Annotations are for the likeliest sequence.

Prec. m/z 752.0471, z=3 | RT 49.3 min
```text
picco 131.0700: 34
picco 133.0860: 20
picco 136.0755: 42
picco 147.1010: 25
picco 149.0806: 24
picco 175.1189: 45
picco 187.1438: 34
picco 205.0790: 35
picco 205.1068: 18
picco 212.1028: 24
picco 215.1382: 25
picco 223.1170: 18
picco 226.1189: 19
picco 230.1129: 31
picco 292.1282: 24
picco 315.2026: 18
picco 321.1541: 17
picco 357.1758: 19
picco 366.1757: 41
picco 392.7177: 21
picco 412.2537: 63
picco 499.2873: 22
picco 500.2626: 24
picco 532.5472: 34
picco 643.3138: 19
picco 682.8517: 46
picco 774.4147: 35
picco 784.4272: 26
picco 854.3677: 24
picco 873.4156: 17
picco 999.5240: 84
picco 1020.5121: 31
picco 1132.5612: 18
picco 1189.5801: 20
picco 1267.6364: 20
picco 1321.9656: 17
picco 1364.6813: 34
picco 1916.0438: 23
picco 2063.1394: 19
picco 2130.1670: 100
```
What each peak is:
315.2026,y3 +PAK
412.2537,y4 +P
499.2873,y5 +S
774.4147,y7 +FQ
999.5240,y9 +PQ
500.2626,y9(2+)
1267.6364,y12 +GPN
1364.6813,y13 +P
682.8517,y13(2+)
230.1129,b2 +TQ
212.1028,b2-H2O
873.4156,b8-NH3
226.1189,int(APG)
366.1757,int(PGPN)
136.0755,immonium Y
ID: TQQGLYQAPGPNPQFQSPPAK (fairly high)
Modifications: none
Calculated monoisotopic mass: 2253.1178 Da
Mass error: +0.7 ppm
Share of listed intensity explained: 43%
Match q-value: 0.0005
Source protein: Breast cancer anti-estrogen resistance protein 1 (Bcar1, Q61140)
Location: 127-147
Species: Mus musculus
Precursor neutral mass: 2253.119 Da
Residues the ladder does not order: T1-Q2, Q3-A8, G10-N12, P13-Q14, F15-Q16, P19-K21

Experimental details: The sample was prepared from Mus musculus. Conditions of this sample: strain: AML12; material: hepatocyte cell line cells; genotype: doxycycline-inducible Uhrf2-BioID; treatment: doxycycline + MG-132; dose: doxycycline 10 ug/ml, MG-132 5 uM; medium: DMEM, 10% FBS, 1% penicillin/streptomycin, 50 uM biotin; extract: streptavidin pull-down of biotinylated proteins. Proteolytic enzyme: trypsin. The measurements were made on Q Exactive HF.